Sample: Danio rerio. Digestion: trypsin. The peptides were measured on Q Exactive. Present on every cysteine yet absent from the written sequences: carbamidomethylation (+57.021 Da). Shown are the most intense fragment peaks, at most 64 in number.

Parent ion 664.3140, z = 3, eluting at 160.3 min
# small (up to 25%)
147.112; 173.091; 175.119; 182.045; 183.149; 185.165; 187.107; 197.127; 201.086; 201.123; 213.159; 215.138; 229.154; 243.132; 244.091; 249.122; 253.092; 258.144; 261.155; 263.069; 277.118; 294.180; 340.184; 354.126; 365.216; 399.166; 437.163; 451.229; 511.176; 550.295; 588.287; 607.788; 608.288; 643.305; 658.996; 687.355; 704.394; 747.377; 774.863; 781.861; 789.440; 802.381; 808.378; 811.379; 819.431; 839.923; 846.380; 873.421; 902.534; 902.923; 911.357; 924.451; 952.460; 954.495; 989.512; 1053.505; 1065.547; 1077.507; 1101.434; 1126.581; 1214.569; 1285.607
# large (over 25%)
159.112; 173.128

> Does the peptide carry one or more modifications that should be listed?
No, nothing to report.

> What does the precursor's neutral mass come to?
The m/z less the proton mass (1.00728), all multiplied by 3, is 1989.920 Da.

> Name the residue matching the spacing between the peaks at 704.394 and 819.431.
Gap of 115.037 observed, consistent with residue mass 115.027 for aspartate (D).

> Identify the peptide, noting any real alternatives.
SVLENYAHEEDPIEAFK
Match confidence: good, 90%

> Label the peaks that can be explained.
147.11: y(1) | 159.11: a(2) | 187.11: b(2) | 294.18: y(2) | 340.18: internal PIE | 365.22: y(3) | 511.18: internal HEED | 607.79: y(10)++ | 608.29: y(10)++ isotope | 643.31: y(11)++ | 704.39: y(6) | 781.86: y(13)++ | 819.43: y(7) | 846.38: y(14)++ | 902.92: y(15)++ | 952.46: y(16)++ | 1077.51: y(9) | 1214.57: y(10) | 1285.61: y(11)

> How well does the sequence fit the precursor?
Using the theoretical m/z of 664.3179, one obtains an error of -5.9 ppm.

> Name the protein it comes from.
Mitochondrial import inner membrane translocase subunit TIM50 (timm50, Q6NWD4), residues 331 to 347.

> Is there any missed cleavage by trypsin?
None were missed.